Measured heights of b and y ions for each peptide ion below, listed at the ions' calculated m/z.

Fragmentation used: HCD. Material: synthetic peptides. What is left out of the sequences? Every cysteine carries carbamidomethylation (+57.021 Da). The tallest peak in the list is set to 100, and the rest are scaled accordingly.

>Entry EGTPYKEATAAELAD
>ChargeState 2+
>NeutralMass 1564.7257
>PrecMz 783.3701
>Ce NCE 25
m/z	Int.	annotation
134.045	1	y(1)
187.071	1	b(2)
205.082	10	y(2)
288.119	8	b(3)
318.166	10	y(3)
447.209	5	y(4)
489.232	2	b(9)(2+)
518.246	2	y(5)
524.751	11	b(10)(2+)
548.235	2	b(5)
560.269	32	b(11)(2+)
589.283	4	y(6)
624.791	100	b(12)(2+)
639.814	7	y(12)(2+)
676.330	2	b(6)
681.333	22	b(13)(2+)
690.330	2	y(7)
690.338	2	y(13)(2+)
716.851	9	b(14)(2+)
761.368	4	y(8)
805.373	2	b(7)
876.410	5	b(8)
977.457	5	b(9)
1048.495	9	b(10)
1119.532	11	b(11)
1248.574	38	b(12)
1278.621	3	y(12)
1361.658	4	b(13)
$$$$

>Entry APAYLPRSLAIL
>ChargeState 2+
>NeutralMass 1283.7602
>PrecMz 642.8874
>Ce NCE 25
m/z	Int.	annotation
132.102	13	y(1)
169.097	37	b(2)
240.134	32	b(3)
245.186	28	y(2)
316.223	3	y(3)
385.250	1	y(7)(2+)
403.198	31	b(4)
428.737	1	b(8)(2+)
429.307	1	y(4)
441.792	1	y(8)(2+)
485.279	20	b(9)(2+)
516.282	51	b(5)
520.798	87	b(10)(2+)
523.324	1	y(9)(2+)
558.842	1	y(10)(2+)
577.340	94	b(11)(2+)
607.369	77	y(11)(2+)
613.334	1	b(6)
672.440	2	y(6)
769.493	100	y(7)
856.468	1	b(8)
882.577	35	y(8)
969.552	13	b(9)
1040.589	51	b(10)
1045.641	28	y(9)
1116.678	33	y(10)
1153.673	14	b(11)
1213.730	2	y(11)
$$$$

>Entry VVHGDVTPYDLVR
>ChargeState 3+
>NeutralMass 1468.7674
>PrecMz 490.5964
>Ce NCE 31
m/z	Int.	annotation
175.119	13	y(1)
199.144	1	b(2)
254.629	2	b(5)(2+)
274.187	6	y(2)
336.203	15	b(3)
354.687	4	b(7)(2+)
381.711	59	y(6)(2+)
387.271	29	y(3)
393.224	3	b(4)
403.214	2	b(8)(2+)
432.235	1	y(7)(2+)
502.298	66	y(4)
508.251	34	b(5)
607.320	39	b(6)
636.323	1	y(11)(2+)
648.335	1	b(12)(2+)
665.362	62	y(5)
708.367	15	b(7)
762.414	100	y(6)
863.462	1	y(7)
1083.510	1	b(10)
$$$$

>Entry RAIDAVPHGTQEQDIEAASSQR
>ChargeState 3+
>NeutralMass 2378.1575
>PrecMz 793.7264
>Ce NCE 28
m/z	Int.	annotation
175.119	6	y(1)
362.211	4	b(7)(2+)
390.210	5	y(3)
430.741	25	b(8)(2+)
456.257	28	b(4)
459.251	20	b(9)(2+)
477.242	16	y(4)
509.775	23	b(10)(2+)
527.294	9	b(5)
548.279	12	y(5)
573.804	19	b(11)(2+)
619.316	23	y(6)
626.362	100	b(6)
638.326	48	b(12)(2+)
702.355	20	b(13)(2+)
748.358	39	y(7)
759.868	57	b(14)(2+)
816.410	17	b(15)(2+)
860.474	27	b(8)
861.442	35	y(8)
877.409	73	y(16)(2+)
880.932	21	b(16)(2+)
916.450	10	b(17)(2+)
962.461	10	y(18)(2+)
976.469	27	y(9)
1104.528	22	y(10)
1233.571	17	y(11)
1361.629	13	y(12)
1462.677	6	y(13)
1519.698	18	y(14)
$$$$

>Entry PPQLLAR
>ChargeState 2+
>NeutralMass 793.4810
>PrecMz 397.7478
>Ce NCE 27
m/z	Int.	annotation
175.119	5	y(1)
195.113	4	b(2)
246.156	3	y(2)
300.695	1	y(5)(2+)
323.171	2	b(3)
349.221	100	y(6)(2+)
359.240	6	y(3)
436.255	2	b(4)
472.324	17	y(4)
549.340	2	b(5)
600.383	19	y(5)
620.377	2	b(6)
697.436	59	y(6)
$$$$

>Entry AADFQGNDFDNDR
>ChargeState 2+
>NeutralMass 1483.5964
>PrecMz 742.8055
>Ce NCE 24
m/z	Int.	annotation
143.081	6	b(2)
175.119	6	y(1)
258.108	38	b(3)
290.146	5	y(2)
391.159	6	y(6)(2+)
404.189	11	y(3)
405.177	14	b(4)
448.181	1	y(7)(2+)
519.216	14	y(4)
533.235	16	b(5)
540.721	9	y(9)(2+)
590.257	4	b(6)
614.255	15	y(10)(2+)
666.284	18	y(5)
671.768	7	y(11)(2+)
704.300	2	b(7)
707.287	3	y(12)(2+)
781.311	14	y(6)
819.327	3	b(8)
895.354	16	y(7)
952.375	100	y(8)
966.395	2	b(9)
1080.434	29	y(9)
1081.422	13	b(10)
1227.503	7	y(10)
1342.529	6	y(11)
$$$$

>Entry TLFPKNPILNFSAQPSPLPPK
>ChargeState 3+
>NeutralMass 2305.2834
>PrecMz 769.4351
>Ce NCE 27
m/z	Int.	annotation
147.113	16	y(1)
171.113	6	y(3)(2+)
215.139	59	b(2)
244.166	13	y(2)
341.218	86	y(3)
362.207	20	b(3)
368.224	9	y(7)(2+)
399.729	15	b(7)(2+)
569.835	15	b(10)(2+)
638.387	9	y(6)
643.369	16	b(11)(2+)
686.885	10	b(12)(2+)
701.398	31	b(6)
735.440	100	y(7)
798.451	7	b(7)
803.454	7	y(15)(2+)
834.959	8	b(15)(2+)
863.499	17	y(8)
911.535	18	b(8)
924.523	15	y(17)(2+)
934.536	33	y(9)
973.049	30	y(18)(2+)
1021.568	47	y(10)
1024.619	13	b(9)
1032.070	57	b(19)(2+)
1046.583	14	y(19)(2+)
1138.662	14	b(10)
1168.636	12	y(11)
1282.679	18	y(12)
1395.763	12	y(13)
1571.858	9	b(14)
$$$$